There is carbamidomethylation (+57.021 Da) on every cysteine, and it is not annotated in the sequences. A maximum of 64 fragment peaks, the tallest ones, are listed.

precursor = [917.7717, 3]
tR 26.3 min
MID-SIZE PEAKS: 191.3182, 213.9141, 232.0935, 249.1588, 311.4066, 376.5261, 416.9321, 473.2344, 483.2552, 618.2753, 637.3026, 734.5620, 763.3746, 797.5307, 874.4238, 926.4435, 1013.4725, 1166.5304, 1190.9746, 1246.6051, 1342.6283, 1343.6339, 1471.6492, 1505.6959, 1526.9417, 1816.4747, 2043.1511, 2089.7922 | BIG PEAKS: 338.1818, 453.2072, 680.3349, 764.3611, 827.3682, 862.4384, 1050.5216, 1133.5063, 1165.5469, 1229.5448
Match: SGSIQYQPTGGGIYLDTSVM[Oxidation]QVDYR
How sure: firm
Runners-up: none in contention
Chemical formula: C119H183N31O42S
Calculated mass: 2750.2858 Da
Precursor mass error: +2.7 ppm
Intensity explained: 70%
Bond coverage: 13 of 24
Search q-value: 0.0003
Observed mass: 2750.293 Da
Fragment assignments: 232.0935 b3, 338.1818 y2, 453.2072 y3, 473.2344 b5, 483.2552 internal PTGGGI, 680.3349 y5, 763.3746 y6-CH4SO, 764.3611 b7, 827.3682 y6, 862.4384 y7-CH4SO, 926.4435 y7, 1013.4725 y8, 1050.5216 y9-CH4SO, 1133.5063 b12, 1165.5469 y10-CH4SO, 1229.5448 y10, 1246.6051 b13, 1342.6283 y11, 1343.6339 y11 isotope, 1505.6959 y12

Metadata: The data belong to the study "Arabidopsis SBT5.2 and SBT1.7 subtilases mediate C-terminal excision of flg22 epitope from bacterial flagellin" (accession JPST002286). Sample conditions: organism: Arabidopsis thaliana; strain: Columbia; material: native 2D gel piece of submerged culture medium; genotype: wild type; medium: B5 liquid medium with 1% sucrose; extract: in-gel Lys-C/trypsin digest. Enzymatic digestion was performed using trypsin. Measured on Q Exactive (HCD).